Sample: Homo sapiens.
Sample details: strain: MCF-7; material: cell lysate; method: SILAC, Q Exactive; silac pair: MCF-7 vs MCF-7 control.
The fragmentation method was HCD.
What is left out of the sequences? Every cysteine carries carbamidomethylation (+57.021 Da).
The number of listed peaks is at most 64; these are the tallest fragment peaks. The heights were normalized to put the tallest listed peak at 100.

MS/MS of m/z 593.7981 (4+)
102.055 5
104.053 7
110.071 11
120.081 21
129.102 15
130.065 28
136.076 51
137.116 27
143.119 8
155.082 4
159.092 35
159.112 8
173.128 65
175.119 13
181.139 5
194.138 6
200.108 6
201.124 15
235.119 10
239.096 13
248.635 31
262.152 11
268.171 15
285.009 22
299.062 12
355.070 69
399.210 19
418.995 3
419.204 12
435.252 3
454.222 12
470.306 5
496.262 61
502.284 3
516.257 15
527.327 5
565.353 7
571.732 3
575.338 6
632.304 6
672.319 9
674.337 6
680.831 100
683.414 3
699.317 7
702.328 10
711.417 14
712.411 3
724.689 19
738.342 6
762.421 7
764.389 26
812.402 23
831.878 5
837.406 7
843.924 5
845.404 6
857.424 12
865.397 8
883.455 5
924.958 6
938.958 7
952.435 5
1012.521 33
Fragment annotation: y1 +R 175.119 | y2 +S 262.152 | y3 +H 399.210 | y3^2 200.108 | y4 +P 496.262 | y4^2 248.635 | y6 +WY 845.404 | y9^2 +FRD 632.304 | y10^2 +P 680.831 | y10^3 454.222 | y11^2 +D 738.342 | y17^3 724.689 | b2 +SL 201.124 | b4 +LR 470.306 | b5 +G 527.327 | b7 +PS 711.417 | b9 +WD 1012.521 | b13^2 764.389 | b14^2 +W 857.424 | b15^2 +Y 938.958 | y10-17^2 672.319 | a2 173.128 | internal-GP 155.082 | internal-PH 235.119 | internal-FRD 419.204 | internal-DPFR 516.257 | internal-PFRDWY 865.397 | imm(H) 110.071 | imm(F) 120.081 | imm(Y) 136.076 | imm(W) 159.092
Sequence: SLLRGPSWDPFRDWYPHSR (very high)
Mods: none; Molecular formula: C110H154N32O28; Share of listed intensity explained: 65%; Source protein: Heat shock protein beta-1 (HSPB1, P04792); Observed mass: 2371.163 Da